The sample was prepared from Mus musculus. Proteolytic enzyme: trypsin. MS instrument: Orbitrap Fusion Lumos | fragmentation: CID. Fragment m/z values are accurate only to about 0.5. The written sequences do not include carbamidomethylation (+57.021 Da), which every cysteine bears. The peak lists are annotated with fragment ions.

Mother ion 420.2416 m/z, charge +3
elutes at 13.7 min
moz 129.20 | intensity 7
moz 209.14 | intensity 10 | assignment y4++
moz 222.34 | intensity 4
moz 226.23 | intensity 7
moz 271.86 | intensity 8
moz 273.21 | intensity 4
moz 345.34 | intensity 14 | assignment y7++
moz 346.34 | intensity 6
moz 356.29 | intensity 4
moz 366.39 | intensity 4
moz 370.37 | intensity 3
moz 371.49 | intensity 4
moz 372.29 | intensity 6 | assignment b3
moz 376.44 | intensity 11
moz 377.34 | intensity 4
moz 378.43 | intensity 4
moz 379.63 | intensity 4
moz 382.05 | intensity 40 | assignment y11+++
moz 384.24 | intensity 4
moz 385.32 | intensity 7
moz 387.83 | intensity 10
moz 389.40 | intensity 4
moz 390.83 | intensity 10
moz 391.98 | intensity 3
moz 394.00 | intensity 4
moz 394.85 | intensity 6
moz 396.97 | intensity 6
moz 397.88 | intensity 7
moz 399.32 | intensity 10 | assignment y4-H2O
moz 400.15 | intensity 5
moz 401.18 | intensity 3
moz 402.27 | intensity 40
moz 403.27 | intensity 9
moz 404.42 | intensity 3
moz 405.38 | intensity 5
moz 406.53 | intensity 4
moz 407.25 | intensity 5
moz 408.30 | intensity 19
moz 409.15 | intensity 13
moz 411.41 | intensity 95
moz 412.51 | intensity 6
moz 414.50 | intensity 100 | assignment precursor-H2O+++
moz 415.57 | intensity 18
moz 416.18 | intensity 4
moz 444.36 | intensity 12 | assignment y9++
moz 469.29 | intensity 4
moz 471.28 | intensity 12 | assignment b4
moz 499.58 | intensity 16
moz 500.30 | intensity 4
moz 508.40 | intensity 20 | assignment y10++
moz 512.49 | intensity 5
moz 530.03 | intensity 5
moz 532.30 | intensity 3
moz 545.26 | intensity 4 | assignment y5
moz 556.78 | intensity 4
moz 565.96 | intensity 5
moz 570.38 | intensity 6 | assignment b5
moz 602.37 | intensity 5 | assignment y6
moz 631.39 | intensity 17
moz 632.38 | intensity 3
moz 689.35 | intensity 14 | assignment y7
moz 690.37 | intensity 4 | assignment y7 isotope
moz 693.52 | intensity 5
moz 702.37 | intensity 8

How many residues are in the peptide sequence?
The peptide has 12 residues.

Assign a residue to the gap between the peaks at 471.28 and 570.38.
For a gap of 99.10, the match is valine (V), with residue mass 99.07.

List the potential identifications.
DKQVVSGQAAKK (99%)

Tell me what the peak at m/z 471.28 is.
m/z 471.28 represents b4, namely the first 4 residues (DKQV), charge 1+.